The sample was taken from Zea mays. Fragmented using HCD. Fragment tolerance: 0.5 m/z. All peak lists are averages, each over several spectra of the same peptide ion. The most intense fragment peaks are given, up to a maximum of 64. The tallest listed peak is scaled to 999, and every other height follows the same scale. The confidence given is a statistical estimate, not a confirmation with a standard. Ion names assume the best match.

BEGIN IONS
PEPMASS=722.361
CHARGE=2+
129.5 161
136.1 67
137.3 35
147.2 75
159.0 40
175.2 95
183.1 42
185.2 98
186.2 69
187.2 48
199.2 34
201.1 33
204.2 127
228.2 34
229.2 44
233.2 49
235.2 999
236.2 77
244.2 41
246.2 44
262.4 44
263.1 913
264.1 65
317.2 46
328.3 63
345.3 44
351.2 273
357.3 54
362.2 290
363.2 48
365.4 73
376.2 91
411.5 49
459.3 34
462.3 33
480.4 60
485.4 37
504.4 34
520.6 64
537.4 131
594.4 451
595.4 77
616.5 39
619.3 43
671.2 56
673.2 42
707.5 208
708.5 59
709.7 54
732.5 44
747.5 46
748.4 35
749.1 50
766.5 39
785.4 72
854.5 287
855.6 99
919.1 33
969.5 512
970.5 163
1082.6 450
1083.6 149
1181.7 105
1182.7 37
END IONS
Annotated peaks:
y1 147.2
y2 204.2
a2 235.2
b2 263.1
y3 351.2
b3 362.2
b3 iso1 363.2
y4-H2O 462.3
y4 480.4
y9 2+ 485.4
y5 537.4
y6 594.4
y6 iso1 595.4
y7 707.5
y7 iso1 708.5
y8 854.5
y8 iso1 855.6
y9 969.5
y9 iso1 970.5
y10 1082.6
y10 iso1 1083.6
y11 1181.7
y11 iso1 1182.7
Proposed sequence: DFVIDFLGGEFGK
How sure: 0.99
Other possibilities: none close
Mods: none
Formula: C69H98N14O20
Cleavages seen: 11 of 12
Order taken from the database: D1-F2